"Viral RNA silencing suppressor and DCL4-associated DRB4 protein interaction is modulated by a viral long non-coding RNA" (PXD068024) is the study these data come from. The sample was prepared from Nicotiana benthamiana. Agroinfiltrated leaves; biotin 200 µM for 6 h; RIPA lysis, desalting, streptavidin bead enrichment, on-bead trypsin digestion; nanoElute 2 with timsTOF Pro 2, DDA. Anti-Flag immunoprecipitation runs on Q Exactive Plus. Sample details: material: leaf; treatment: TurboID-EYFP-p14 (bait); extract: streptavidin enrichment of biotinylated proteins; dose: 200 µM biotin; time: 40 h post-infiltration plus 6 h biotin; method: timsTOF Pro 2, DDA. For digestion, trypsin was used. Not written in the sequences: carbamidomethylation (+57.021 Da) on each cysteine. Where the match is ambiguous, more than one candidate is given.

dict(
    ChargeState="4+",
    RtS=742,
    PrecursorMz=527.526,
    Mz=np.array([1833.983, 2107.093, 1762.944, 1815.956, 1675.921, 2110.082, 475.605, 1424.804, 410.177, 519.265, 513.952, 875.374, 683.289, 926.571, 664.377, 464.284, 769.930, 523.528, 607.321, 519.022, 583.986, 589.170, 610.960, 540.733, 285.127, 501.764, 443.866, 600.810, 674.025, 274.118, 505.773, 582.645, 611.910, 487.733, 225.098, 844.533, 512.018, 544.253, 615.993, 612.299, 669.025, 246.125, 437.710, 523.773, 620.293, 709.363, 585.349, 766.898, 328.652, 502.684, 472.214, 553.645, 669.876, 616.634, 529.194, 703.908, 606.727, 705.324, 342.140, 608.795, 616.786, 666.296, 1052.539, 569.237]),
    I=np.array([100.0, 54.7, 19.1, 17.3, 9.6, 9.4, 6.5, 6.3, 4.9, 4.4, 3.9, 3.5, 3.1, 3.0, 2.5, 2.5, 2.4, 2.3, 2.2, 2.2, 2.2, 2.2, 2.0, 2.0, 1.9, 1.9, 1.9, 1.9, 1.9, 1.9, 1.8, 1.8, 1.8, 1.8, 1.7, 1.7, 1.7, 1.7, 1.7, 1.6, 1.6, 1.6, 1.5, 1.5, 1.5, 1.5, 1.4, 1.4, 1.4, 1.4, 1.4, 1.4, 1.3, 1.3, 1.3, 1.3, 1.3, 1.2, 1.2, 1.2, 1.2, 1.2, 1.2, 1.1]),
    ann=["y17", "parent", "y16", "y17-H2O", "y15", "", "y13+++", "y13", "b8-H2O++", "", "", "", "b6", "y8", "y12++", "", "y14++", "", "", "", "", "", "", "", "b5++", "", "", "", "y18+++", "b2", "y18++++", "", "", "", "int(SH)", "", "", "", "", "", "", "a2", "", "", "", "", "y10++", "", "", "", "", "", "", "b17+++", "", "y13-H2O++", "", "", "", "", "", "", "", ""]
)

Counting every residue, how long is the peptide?
19 residues long.

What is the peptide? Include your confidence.
SWASHNPGTDKPKDNVLLK 99%